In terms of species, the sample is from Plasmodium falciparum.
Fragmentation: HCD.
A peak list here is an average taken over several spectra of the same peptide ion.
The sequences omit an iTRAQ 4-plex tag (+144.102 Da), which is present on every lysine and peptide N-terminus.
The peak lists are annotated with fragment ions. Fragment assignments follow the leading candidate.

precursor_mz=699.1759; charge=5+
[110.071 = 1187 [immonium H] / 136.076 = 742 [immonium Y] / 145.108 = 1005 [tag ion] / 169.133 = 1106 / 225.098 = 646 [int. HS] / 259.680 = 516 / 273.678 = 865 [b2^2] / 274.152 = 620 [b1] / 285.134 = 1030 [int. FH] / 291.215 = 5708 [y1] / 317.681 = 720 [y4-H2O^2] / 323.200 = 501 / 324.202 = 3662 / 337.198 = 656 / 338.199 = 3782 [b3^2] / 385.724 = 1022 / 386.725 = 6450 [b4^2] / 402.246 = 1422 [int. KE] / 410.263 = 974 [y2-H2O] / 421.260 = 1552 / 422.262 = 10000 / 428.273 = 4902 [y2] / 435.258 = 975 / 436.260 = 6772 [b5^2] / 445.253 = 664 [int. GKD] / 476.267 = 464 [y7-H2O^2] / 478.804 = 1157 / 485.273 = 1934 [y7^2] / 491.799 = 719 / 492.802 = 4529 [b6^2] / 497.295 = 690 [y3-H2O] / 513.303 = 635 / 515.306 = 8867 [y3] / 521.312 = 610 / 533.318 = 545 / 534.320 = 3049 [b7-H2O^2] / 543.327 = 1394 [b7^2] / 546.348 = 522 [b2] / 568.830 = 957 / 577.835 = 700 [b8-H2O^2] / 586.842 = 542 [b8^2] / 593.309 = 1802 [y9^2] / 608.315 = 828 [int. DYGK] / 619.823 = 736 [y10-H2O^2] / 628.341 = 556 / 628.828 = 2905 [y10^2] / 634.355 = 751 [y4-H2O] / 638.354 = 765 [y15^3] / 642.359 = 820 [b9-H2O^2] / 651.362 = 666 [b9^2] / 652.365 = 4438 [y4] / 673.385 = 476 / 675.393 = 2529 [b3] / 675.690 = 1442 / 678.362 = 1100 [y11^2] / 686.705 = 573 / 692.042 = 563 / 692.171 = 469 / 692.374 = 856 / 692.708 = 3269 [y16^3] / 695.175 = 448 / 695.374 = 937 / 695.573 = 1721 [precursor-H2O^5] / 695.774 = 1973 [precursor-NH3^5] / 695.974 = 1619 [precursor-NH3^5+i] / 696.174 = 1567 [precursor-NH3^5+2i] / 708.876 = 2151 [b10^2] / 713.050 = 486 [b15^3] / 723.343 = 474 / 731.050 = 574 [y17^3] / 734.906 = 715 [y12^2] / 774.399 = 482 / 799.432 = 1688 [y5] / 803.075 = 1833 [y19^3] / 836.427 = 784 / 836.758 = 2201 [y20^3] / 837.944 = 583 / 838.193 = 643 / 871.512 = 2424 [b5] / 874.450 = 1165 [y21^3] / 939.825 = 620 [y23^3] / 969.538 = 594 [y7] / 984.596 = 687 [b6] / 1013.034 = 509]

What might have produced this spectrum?
EKEPVLTSEDYGKDLVASEGLFHSHK
Confidence in the match: 0.99

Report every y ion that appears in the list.
y1, y2, y3, y4, y5, y7, y9, y10, y11, y12, y15, y16, y17, y19, y20, y21 and y23.